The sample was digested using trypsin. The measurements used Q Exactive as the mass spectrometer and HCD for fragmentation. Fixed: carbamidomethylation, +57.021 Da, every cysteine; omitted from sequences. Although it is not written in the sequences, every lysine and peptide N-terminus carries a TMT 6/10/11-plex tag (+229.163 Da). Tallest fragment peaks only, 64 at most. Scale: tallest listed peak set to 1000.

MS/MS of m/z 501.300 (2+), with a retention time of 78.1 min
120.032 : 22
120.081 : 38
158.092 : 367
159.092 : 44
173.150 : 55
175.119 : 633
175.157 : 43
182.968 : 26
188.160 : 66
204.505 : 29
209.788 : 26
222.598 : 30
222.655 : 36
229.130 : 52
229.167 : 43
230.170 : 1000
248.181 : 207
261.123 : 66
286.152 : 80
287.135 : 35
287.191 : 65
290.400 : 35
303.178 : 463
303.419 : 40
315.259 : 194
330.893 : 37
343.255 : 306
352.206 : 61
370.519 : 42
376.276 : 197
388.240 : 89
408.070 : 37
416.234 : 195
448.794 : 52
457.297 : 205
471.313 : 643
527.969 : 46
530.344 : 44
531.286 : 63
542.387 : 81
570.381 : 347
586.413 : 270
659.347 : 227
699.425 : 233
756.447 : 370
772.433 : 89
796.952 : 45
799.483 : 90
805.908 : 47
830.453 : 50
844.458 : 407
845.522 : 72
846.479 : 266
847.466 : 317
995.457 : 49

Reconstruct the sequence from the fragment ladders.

Neutral precursor mass: 1000.585 Da, from m/z 501.300 at charge 2+.

Reading the y ions from the C-terminus, with water plus a proton (19.018) as the start:
y1 175.119: +156.101 = R
y? 303.178: +128.059 = a mass that would fit Q, or A + G
y? 531.286: +228.108 = a mass that would fit D + L/I, or E + V, or M + P
y? 659.347: +128.061 = Q
From the last y ion to the whole peptide (MH+): 342.25 = L/I with the terminal +229.16

Series: b; read from: N-terminus; start: a proton (1.007):
b1 343.255: +342.248 = L/I with the terminal +229.16
b2 471.313: +128.058 = Q
b3 570.381: +99.068 = V
b4 699.425: +129.044 = E
b5 756.447: +57.022 = G
The gap from the last b ion to the whole peptide (MH+, less water) is 227.14, which corresponds to a mass that would fit A + R, or L/I + N, or Q + V

Joining the ladders at b 756.447 and y 175.119: 71.03 = A

The peptide in the match is LQVEGAR, at 1000.587 Da by calculation. Telling L from I takes more than these masses.

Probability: 99%
Ion assignments: y1-NH3 (158.09), y1 (175.12), y2-NH3 (229.13), whole tag (230.17), y3-NH3 (286.15), y3 (303.18), a1 (315.26), b1 (343.26), b2 (471.31), y5 (531.29), a3 (542.39), b3 (570.38), y6 (659.35), b4 (699.43), b5 (756.45)